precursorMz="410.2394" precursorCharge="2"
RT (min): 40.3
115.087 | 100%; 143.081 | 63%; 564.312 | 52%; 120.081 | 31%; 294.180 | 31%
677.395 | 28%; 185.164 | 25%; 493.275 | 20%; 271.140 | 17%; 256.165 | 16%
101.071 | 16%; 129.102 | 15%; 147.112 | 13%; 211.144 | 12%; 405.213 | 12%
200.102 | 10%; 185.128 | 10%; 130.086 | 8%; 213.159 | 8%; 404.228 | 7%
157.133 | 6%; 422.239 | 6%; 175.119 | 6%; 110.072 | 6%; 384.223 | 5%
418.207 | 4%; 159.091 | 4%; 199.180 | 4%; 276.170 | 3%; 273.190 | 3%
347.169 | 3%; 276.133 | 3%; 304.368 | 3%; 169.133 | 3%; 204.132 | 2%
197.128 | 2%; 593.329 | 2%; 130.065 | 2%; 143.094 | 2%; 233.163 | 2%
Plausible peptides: {"[Carbamyl]-VLAAQFK": "85%"}
Monoisotopic mass: 818.4650 Da; Precursor mass error: -1.0 ppm; Explained intensity: 85%; Bond coverage: 6 of 6; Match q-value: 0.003; Neutral mass: 818.464 Da
Fragment matches:
* 147.112 = y1
* 294.180 = y2
* 422.239 = y3
* 493.275 = y4
* 564.312 = y5
* 677.395 = y6
* 143.081 = b1
* 256.165 = b2
* 129.102 = y1-H2O
* 130.086 = y1-NH3
* 276.170 = y2-H2O
* 404.228 = y3-H2O
* 405.213 = y3-NH3
* 115.087 = a1
* 157.133 = int. LA-CO
* 185.128 = int. LA
* 200.102 = int. AQ
* 271.140 = int. AAQ
* 276.133 = int. QF
* 347.169 = int. AQF
* 384.223 = int. LAAQ
* 418.207 = int. AAQF
* 101.071 = Imm-Q
* 120.081 = Imm-F

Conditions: Sample source (organism): Prorocentrum donghaiense. Peptides were produced with trypsin as the protease. Fragmentation by HCD; spectra measured on Q Exactive HF.